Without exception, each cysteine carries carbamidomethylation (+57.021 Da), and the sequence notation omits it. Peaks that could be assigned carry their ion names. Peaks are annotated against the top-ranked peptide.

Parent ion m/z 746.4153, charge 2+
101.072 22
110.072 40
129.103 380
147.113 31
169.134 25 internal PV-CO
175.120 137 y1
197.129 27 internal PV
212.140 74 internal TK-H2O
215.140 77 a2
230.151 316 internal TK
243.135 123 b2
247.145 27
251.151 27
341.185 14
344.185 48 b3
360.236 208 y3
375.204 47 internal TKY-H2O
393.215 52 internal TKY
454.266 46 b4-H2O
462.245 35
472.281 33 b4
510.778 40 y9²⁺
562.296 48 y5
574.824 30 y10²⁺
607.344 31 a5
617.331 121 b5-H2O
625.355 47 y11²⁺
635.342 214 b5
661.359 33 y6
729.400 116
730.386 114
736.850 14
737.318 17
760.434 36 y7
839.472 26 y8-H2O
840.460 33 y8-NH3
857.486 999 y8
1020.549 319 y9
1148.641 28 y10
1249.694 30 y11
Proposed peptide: LETKYPVVSDGKR
Chance of being right: 99%
Modifications: none
Formula: C66H110N18O21
Mass error: +4.5 ppm
Bonds covered: 9 of 12
From protein: Procollagen-lysine,2-oxoglutarate 5-dioxygenase 1 (PLOD1, Q02809)
Protein positions: 138-150
Protein's organism: Homo sapiens
Observed mass: 1490.816 Da
Order taken from the database: L1-E2, S9-D10, G11-K12

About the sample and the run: The sample was sourced from Homo sapiens. Enzyme: trypsin. Precursor fragmentation: HCD.